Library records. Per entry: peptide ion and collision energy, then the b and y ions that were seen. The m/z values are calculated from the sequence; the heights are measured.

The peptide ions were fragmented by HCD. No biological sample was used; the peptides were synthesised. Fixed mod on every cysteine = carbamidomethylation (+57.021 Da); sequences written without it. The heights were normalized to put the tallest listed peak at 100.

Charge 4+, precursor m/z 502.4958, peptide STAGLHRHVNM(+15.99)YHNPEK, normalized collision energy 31
147.1128: 23 = y1
187.1077: 27 = y3(2+)
189.0870: 26 = b2
276.1554: 5 = y2
312.6586: 2 = y5(2+)
373.2082: 31 = y3
430.7279: 1 = b8(2+)
480.8982: 4 = y11(3+)
487.2511: 14 = y4
526.5845: 16 = y12(3+)
545.5917: 13 = b14(3+)
564.2792: 8 = y13(3+)
574.2637: 6 = y9(2+)
577.9426: 5 = b15(3+)
583.2864: 41 = y14(3+)
606.9654: 100 = y15(3+)
624.3100: 9 = y5
640.6479: 21 = y16(3+)
692.3329: 7 = b12(2+)
720.8437: 2 = y11(2+)
760.8624: 3 = b13(2+)
787.3734: 5 = y6
789.3732: 8 = y12(2+)
817.8839: 4 = b14(2+)
934.4088: 2 = y7
1048.4517: 2 = y8

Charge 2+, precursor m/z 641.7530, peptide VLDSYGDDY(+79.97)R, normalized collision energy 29
175.1190: 5 = y1
213.1598: 31 = b2
328.1867: 14 = b3
415.2187: 6 = b4
418.1486: 22 = y2
434.6473: 7 = y6(2+)
533.1755: 9 = y3
592.2188: 2 = y9(2+)
648.2025: 6 = y4
705.2239: 58 = y5
868.2873: 27 = y6
955.3193: 41 = y7
1070.3463: 100 = y8
1183.4303: 12 = y9

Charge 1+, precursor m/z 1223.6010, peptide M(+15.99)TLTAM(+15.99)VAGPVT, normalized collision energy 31
249.0903: 58 = b2
316.1867: 35 = y3
362.1744: 44 = b3
373.2082: 33 = y4
444.2453: 24 = y5
463.2221: 57 = b4
534.2592: 69 = b5
543.3137: 27 = y6
681.2946: 100 = b6
690.3491: 23 = y7
761.3862: 18 = y8
780.3630: 55 = b7
851.4001: 43 = b8
908.4216: 26 = b9
1104.5427: 8 = b11

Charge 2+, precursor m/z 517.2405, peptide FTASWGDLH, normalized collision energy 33
156.0768: 64 = y1
249.1234: 28 = b2
269.1608: 31 = y2
441.2092: 33 = y4
627.2885: 100 = y5
714.3206: 34 = y6
785.3577: 59 = y7
886.4053: 20 = y8

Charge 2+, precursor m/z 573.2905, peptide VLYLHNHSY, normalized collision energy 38
182.0812: 30 = y1
213.1598: 100 = b2
269.1132: 28 = y2
329.1406: 18 = y5(2+)
376.2231: 22 = b3
385.6826: 16 = y6(2+)
406.1721: 62 = y3
439.2376: 3 = b7(2+)
467.2143: 11 = y7(2+)
489.3072: 2 = b4
520.2150: 45 = y4
523.7563: 5 = y8(2+)
626.3661: 4 = b5
657.2739: 57 = y5
740.4090: 6 = b6
770.3580: 33 = y6
933.4213: 26 = y7
1046.5054: 6 = y8

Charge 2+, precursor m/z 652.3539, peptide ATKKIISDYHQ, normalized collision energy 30
147.0764: 99 = y1
173.0921: 11 = b2
284.1353: 63 = y2
301.1870: 13 = b3
429.2820: 29 = b4
447.1987: 82 = y3
502.2640: 18 = y8(2+)
542.3661: 55 = b5
562.2256: 13 = y4
566.3115: 40 = y9(2+)
579.3193: 100 = b10(2+)
616.8353: 16 = y10(2+)
649.2576: 50 = y5
655.4501: 23 = b6
762.3417: 88 = y6
857.5091: 38 = b8
875.4258: 99 = y7
1003.5208: 72 = y8
1020.5724: 25 = b9
1157.6313: 13 = b10

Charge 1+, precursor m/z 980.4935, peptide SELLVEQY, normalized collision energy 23
182.0812: 4 = y1
217.0819: 3 = b2
310.1397: 20 = y2
330.1660: 32 = b3
439.1823: 28 = y3
443.2500: 79 = b4
538.2507: 28 = y4
542.3184: 100 = b5
651.3348: 13 = y5
671.3610: 56 = b6
764.4189: 11 = y6
799.4196: 37 = b7

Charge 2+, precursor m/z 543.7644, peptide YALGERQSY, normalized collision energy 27
182.0812: 9 = y1
235.1077: 78 = b2
269.1132: 7 = y2
348.1918: 6 = b3
405.2133: 1 = b4
426.7141: 32 = y7(2+)
453.2274: 4 = b8(2+)
462.2327: 2 = y8(2+)
553.2729: 7 = y4
682.3155: 10 = y5
690.3569: 3 = b6
739.3369: 88 = y6
818.4155: 5 = b7
852.4210: 100 = y7
905.4476: 7 = b8
923.4581: 30 = y8